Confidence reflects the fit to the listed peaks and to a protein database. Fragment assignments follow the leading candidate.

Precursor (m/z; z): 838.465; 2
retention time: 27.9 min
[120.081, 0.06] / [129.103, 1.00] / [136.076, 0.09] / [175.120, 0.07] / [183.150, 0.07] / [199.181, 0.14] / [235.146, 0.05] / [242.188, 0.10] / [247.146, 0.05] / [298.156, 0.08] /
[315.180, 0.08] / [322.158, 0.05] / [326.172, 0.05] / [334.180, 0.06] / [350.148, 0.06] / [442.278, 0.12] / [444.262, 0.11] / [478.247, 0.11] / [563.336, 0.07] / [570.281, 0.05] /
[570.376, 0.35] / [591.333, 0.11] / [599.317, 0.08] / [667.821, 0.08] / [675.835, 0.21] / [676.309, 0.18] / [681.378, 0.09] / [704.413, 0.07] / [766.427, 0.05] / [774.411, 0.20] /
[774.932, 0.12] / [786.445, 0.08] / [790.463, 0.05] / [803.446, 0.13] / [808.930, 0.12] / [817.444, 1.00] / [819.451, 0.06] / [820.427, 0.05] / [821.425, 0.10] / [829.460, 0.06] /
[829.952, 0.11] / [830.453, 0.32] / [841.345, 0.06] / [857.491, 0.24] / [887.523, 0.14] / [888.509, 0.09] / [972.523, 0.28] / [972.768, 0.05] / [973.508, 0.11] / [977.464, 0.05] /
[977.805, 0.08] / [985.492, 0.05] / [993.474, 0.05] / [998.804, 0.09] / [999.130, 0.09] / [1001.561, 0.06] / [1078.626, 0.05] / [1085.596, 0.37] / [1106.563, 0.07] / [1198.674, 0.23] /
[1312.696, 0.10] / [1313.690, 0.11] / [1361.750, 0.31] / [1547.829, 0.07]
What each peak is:
1085.596: y(10)
570.376: y(5)
1361.750: y(12)
972.523: y(9)
857.491: y(8)
1198.674: y(11)
774.411: y(13)^2
442.278: y(4)
973.508: b(8)-H2O
591.333: b(4)
829.952: parent-NH3^2
478.247: b(3)
1313.690: b(11)-H2O
681.378: y(12)^2
136.076: Y immonium
298.156: b(2)-NH3
786.445: y(7)
315.180: b(2)
1547.829: y(13)
175.120: y(1)
704.413: b(5)
563.336: a(4)
1106.563: b(9)
819.451: b(6)
829.460: parent-H2O^2
Peptide matches:
#1 KWYILDATDKPLGR: 0.99
Explained intensity: 40%; Residues whose order the peaks leave open: T8-D9, P11-G13

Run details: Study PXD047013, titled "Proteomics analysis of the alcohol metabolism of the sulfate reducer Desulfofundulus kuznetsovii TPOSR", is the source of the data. The sample was taken from Desulfofundulus sp. TPOSR. Experimental condition: strain: TPOSR (DSM 110707); genome: GCF_011393055.1; material: cells; treatment: lactate (20 mM) as electron donor; time: mid-exponential phase. Proteins were cut into peptides with trypsin. Spectra from Orbitrap Exploris 480, fragmentation method HCD.